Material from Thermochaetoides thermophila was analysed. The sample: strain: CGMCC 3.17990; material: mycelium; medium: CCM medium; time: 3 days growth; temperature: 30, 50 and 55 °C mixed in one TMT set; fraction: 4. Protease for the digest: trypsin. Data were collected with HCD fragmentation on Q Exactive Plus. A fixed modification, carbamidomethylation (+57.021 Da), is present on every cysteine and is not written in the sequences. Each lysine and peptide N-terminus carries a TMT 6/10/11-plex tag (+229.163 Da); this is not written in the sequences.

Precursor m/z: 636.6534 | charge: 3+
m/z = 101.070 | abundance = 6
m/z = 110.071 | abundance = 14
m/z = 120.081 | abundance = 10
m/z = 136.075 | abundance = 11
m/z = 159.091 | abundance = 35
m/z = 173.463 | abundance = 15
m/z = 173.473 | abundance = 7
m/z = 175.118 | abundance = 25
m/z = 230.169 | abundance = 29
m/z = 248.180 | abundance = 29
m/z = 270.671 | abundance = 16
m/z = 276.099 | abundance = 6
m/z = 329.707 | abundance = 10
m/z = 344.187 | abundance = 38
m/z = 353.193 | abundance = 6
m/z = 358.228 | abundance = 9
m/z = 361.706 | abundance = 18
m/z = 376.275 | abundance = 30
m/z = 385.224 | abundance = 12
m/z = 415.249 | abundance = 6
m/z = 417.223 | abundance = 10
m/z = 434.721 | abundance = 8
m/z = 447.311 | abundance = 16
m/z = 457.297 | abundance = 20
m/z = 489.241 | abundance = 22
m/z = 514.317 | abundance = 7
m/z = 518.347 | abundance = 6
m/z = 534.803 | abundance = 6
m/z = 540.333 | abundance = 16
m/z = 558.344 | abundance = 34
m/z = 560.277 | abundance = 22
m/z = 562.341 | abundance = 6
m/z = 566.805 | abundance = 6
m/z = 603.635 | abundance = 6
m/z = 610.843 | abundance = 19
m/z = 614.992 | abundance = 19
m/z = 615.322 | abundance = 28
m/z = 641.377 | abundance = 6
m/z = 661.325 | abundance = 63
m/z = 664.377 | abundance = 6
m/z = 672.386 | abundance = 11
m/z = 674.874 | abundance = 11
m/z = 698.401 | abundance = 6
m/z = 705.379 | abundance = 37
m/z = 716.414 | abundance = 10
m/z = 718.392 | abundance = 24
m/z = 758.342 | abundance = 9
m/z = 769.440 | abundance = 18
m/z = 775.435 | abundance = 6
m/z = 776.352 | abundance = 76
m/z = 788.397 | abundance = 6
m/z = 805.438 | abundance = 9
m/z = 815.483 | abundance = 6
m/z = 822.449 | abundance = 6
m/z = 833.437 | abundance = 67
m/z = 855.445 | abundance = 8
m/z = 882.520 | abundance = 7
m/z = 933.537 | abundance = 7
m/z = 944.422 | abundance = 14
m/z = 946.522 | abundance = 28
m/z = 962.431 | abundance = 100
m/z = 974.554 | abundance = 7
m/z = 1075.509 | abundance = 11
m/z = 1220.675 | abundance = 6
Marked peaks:
imm Q 101.070
imm W 159.091
y1 175.118
intact tag 230.169
internal M[+15.9949]Q 276.099
b1 358.228
b2 457.297
y4 489.241
b3-H2O 540.333
b3 558.344
y5 560.277
prec-CH4SO³⁺ 615.322
b4-CH4SO 641.377
y6 661.325
b4 705.379
y7-H2O 758.342
b5-CH4SO 769.440
y7 776.352
a5 805.438
b5 833.437
b6-CH4SO 882.520
y8-H2O 944.422
b6 946.522
y8 962.431
y9 1075.509
Potential peptides:
1. QVTM[+15.9949]QLWDTAGQER: confident
Monoisotopic mass: 1906.9410 Da
Backbone bonds with an ion: 11 of 13
Protein match: Rab small monomeric GTPase-like protein (CTHT_0065990, G0SGE1)
Protein positions: 56-69
Residues the ladder does not order: G11-E13